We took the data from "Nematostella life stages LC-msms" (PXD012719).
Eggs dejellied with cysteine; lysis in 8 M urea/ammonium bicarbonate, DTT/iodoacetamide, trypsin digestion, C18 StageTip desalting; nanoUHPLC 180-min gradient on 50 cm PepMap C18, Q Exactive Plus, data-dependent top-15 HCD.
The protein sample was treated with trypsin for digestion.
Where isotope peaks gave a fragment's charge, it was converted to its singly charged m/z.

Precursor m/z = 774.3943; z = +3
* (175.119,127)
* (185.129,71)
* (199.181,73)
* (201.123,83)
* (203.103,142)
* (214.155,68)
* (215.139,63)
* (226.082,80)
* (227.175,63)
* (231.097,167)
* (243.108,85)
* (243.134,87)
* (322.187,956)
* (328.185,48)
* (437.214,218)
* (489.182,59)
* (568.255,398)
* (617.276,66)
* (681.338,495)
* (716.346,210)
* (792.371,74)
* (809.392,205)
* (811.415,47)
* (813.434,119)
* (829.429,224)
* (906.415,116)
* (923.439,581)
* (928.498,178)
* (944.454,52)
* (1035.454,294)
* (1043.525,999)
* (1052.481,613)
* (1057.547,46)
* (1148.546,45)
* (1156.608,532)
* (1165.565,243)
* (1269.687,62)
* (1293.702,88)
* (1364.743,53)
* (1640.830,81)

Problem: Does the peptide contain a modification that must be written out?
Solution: Negative.

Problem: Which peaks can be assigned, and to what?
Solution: y1 +R = 175.119, y2 +F = 322.187, y3 +D = 437.214, y4 +M = 568.255, y5 +L = 681.338, y6 +Q = 809.392, y7 +N = 923.439, y8 +E = 1052.481, y9 +L = 1165.565, b2 +TE = 231.097, b4 +EE = 489.182, b5 +K = 617.276, b6 +V = 716.346, b7 +I = 829.429, b8 +V = 928.498, b9 +D = 1043.525, b10 +I = 1156.608, b11 +L = 1269.687, b14 +ENQ = 1640.830, y6-NH3 = 792.371, y7-NH3 = 906.415, y8-NH3 = 1035.454, y9-NH3 = 1148.546, b7-H2O = 811.415, a2 = 203.103, internal-IL-CO = 199.181, internal-LE-CO = 215.139, internal-IL = 227.175, internal-NQ = 243.108, internal-LE = 243.134, internal-IVD = 328.185

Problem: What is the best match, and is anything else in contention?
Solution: TEEEKVIVDILENQLMDFR
Estimated confidence: 99%

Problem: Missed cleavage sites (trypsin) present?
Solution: n = 1; after K5.

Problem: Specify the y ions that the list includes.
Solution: y1, y2, y3, y4, y5, y6, y7, y8 and y9.